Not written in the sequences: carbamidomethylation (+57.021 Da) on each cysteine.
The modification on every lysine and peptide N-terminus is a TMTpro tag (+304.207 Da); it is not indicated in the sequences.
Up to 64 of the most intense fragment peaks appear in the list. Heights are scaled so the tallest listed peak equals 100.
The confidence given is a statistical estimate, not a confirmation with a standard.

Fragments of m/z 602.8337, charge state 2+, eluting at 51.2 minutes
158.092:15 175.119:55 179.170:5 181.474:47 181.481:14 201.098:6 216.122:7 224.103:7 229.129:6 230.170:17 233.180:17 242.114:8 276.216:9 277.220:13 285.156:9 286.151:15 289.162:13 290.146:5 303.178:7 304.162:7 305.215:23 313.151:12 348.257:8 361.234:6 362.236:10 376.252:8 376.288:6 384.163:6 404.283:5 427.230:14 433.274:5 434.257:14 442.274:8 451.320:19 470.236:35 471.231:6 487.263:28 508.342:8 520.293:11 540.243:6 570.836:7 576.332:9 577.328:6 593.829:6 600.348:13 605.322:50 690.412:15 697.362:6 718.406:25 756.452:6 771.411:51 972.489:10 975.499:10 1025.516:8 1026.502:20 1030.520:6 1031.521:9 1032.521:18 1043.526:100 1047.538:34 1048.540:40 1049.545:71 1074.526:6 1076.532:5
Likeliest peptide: EGNLPSGAR
Match probability: 0.99
PTMs: only the fixed ones
Molecular formula: C44[13C]7H86N14[15N]2O17
Calculated monoisotopic mass: 1203.6532 Da
Precursor mass error: -0.3 ppm
Intensity explained: 39%
Precursor neutral mass: 1203.653 Da
Identified fragments: 158.092 = y1-NH3, 175.119 = y1, 224.103 = internal PSG-H2O, 229.129 = y2-NH3, 242.114 = internal PSG, 285.156 = internal GNL, 286.151 = y3-NH3, 303.178 = y3, 305.215 = tag ion, 313.151 = internal PSGA, 434.257 = b1, 470.236 = y5-NH3, 487.263 = y5, 577.328 = a3, 593.829 = parent-H2O++, 600.348 = y6, 605.322 = b3, 690.412 = a4, 697.362 = y7-NH3, 718.406 = b4, 771.411 = y8

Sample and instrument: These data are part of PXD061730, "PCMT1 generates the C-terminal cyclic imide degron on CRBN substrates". The study's record names Homo sapiens and Mus musculus. Sample details: run type: fraction series; material: hippocampus; tmt channels: wild type and Crbn knockout mice (4 each); fraction: 14. The protein sample was treated with trypsin for digestion. Fragmentation: HCD; instrument: Orbitrap Eclipse.